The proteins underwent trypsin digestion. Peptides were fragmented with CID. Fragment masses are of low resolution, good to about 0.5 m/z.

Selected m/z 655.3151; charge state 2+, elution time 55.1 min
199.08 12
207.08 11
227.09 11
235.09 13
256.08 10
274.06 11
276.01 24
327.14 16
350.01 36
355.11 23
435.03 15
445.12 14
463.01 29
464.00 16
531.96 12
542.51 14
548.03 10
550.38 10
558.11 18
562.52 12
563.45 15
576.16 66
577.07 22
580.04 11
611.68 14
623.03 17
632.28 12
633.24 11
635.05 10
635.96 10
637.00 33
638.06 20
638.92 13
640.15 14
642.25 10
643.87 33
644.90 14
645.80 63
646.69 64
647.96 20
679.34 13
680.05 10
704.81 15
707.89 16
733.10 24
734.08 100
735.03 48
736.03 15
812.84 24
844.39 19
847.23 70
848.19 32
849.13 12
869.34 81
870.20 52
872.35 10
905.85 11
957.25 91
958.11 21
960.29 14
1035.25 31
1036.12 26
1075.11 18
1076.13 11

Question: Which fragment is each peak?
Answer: b2 = 235.09, y2-H2O = 256.08, y2 = 274.06, b3 = 350.01, a4 = 435.03, b4-H2O = 445.12, b4 = 463.01, y4 = 531.96, b5-H2O = 558.11, b5 = 576.16, b5 isotope = 577.07, y10++ = 611.68, prec-H2O++ = 646.69, y6 = 734.08, y6 isotope = 735.03, y7 = 847.23, y7 isotope = 848.19, y8 = 960.29

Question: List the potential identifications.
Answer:
  SFDILSDEEVR (95%)

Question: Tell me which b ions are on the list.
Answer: b2, b3, b4 and b5.